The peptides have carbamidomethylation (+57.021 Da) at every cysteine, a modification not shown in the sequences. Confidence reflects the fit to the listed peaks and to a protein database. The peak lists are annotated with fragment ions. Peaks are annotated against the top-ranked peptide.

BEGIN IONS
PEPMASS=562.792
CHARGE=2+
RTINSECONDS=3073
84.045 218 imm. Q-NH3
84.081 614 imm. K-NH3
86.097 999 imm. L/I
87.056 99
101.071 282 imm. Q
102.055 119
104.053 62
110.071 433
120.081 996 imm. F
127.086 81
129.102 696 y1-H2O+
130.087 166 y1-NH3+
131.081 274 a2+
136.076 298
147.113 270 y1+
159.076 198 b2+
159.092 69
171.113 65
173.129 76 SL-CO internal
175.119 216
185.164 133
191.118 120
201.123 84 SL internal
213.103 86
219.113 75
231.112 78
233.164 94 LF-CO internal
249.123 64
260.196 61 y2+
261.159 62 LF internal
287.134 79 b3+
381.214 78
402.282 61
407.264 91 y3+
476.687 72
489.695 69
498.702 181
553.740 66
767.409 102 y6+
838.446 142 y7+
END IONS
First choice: SAQACSLFLK 0.99
Modified residues: only the fixed ones | Molecular formula: C49H81N13O15S | Share of listed intensity explained: 69% | Bond coverage: 6 of 9 | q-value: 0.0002 | Protein's organism: Dreissena polymorpha | Measured neutral mass: 1123.569 Da | Residues whose order the peaks leave open: S1-A2, C5-L7

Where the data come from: The sample derives from Dreissena polymorpha. Proteins were subjected to digestion with trypsin. Mass spectrometer used: Q Exactive.